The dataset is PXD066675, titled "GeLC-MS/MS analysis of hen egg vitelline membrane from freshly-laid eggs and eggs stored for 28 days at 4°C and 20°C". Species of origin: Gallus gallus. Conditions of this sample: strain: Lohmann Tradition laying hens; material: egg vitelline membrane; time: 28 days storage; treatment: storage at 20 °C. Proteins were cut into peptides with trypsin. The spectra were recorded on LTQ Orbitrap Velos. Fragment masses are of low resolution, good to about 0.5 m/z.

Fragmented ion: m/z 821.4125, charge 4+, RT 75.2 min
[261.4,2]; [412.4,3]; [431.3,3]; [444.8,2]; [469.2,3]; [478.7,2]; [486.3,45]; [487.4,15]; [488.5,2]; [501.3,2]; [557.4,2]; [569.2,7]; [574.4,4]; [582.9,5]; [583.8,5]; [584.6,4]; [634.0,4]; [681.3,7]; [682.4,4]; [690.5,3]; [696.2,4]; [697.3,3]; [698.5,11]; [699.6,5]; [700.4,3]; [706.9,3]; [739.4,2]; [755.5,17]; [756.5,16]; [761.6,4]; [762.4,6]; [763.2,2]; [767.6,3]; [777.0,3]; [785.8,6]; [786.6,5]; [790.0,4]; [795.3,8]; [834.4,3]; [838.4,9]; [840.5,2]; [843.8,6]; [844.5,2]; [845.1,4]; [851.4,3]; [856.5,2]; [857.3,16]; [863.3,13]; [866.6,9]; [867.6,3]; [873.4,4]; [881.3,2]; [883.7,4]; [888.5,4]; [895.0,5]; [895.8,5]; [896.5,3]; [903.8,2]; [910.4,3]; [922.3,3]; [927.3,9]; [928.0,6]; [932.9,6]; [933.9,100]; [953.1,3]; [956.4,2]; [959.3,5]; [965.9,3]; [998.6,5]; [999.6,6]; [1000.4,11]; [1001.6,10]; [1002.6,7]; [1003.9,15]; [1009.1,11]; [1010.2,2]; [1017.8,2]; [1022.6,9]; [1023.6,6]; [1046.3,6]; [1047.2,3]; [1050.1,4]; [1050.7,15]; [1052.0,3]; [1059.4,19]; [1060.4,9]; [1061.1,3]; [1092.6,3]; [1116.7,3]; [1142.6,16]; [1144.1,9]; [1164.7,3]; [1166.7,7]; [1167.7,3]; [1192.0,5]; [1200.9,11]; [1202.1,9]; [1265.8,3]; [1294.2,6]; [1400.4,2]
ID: FAGDNRNLIYITC[Carbamidomethyl]HLKVTPADQGPDPQNK
Probability: 99%
Elemental formula: C143H224N42O45S; Theoretical neutral mass: 3281.6251 Da; Error: -1.3 ppm; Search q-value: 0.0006; Species: Gallus gallus
Peak identities:
| m/z | ion |
|---|---|
| 261.4 | y2 |
| 486.3 | y4 |
| 698.5 | y6 |
| 755.5 | y7 |
| 883.7 | y8 |
| 998.6 | y9 |
| 1166.7 | y11 |
| 953.1 | y17(2+) |
| 1003.9 | y18(2+) |
| 1022.6 | y27(3+) |
| 888.5 | b8 |
| 1164.7 | b10 |
| 838.4 | b14(2+) |
| 1059.4 | b18(2+) |
| 1200.9 | b21(2+) |
| 927.3 | y24(3+) or b25-H2O(3+) |
| 487.4 | y4 M+1 |
| 699.6 | y6 M+1 |
| 1167.7 | y11 M+1 |